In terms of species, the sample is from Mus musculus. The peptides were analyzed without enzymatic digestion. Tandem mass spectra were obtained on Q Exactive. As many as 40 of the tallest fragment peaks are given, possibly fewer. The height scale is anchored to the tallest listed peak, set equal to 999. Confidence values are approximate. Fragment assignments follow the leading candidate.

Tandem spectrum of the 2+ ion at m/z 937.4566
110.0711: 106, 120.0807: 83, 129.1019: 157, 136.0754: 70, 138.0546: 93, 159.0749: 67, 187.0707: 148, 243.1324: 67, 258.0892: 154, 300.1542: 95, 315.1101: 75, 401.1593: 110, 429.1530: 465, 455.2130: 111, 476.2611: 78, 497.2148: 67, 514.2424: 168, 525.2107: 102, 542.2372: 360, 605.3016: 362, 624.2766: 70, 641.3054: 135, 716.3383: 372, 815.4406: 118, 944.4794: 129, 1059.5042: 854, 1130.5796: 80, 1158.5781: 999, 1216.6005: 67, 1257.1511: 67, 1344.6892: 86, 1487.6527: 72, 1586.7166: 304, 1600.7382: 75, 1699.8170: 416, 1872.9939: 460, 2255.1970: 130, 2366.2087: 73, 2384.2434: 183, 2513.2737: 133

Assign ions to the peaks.
136.0754  imm. Y
243.1324  int. IE
258.0892  int. PC(+57.02)
315.1101  int. PC(+57.02)G
429.1530  int. PC(+57.02)GN
455.2130  int. PIED
476.2611  b4
542.2372  int. PC(+57.02)GNI
605.3016  b5
641.3054  int. PC(+57.02)GNIV
716.3383  y7
815.4406  b7
944.4794  b8
1059.5042  b9
1130.5796  a10
1158.5781  b10
1586.7166  b14
1699.8170  b15

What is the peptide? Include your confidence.
GRYVEPIEDVPC(+57.02)GNIVG (0.99)